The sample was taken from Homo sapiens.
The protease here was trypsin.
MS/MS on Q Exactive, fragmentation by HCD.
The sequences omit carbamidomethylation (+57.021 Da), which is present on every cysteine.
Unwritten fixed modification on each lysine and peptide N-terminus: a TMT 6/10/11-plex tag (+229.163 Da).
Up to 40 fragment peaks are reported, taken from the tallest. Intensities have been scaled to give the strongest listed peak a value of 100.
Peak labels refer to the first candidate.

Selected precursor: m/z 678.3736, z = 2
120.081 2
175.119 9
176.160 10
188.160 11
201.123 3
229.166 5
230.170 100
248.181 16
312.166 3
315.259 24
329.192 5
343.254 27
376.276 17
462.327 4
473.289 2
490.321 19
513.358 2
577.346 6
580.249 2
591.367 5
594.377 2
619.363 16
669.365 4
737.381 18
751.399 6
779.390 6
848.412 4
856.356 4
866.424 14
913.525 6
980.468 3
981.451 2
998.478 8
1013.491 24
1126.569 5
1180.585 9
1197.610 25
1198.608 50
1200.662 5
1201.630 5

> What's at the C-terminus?
Lysine, symbol K.

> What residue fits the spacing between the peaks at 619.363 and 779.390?
Gap 160.027: cysteine (C) with carbamidomethylation, residue mass 160.031.

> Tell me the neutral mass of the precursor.
With 1.00728 as the proton mass, (m/z − 1.00728) × 2 = 1354.733 Da.

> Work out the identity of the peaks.
y1 +K 376.276
y3 +SN 577.346
y4 +C 737.381
y6 +FE 1013.491
b1 +L 343.254
b2 +F 490.321
b3 +E 619.363
b4 +C 779.390
b5 +S 866.424
b6 +N 980.468
y2-NH3 473.289
b5-H2O 848.412
a1 315.259
a2 462.327
a3 591.367
a4 751.399
prec-H2O++ 669.365
immonium F 120.081
tag ion 230.170

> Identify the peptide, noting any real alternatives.
LFECSNK (very high, 99%)